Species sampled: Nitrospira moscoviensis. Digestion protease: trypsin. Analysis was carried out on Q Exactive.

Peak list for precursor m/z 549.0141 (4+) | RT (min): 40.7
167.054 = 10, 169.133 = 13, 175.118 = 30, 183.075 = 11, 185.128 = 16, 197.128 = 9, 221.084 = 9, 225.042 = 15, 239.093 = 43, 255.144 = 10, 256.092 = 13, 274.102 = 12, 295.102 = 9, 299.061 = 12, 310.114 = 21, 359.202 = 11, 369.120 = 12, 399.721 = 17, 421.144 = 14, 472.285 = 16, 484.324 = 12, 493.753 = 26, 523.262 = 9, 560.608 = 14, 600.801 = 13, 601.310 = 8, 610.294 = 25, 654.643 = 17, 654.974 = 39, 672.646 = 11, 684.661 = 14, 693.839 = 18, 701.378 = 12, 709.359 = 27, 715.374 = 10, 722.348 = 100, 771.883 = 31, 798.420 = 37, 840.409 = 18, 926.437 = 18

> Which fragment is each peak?
175.118 [y1]; 359.202 [y3]; 472.285 [y4]; 715.374 [y6]; 493.753 [y8^2]; 600.801 [y10^2]; 693.839 [y11^2]; 722.348 [y12^2]; 771.883 [y13^2]; 840.409 [y14^2]; 560.608 [y14^3]; 926.437 [y16^2]; 255.144 [y2-17]; 310.114 [GDH internal]

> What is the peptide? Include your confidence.
AAAQGDHVGWVDRDNELSPR, almost certain, 99%
Probable co-eluting peptide: ADSIVSSFNR (2+, m/z 548.27): 274.102 [b3]; 523.262 [y4]; 610.294 [y5]; 709.359 [y6]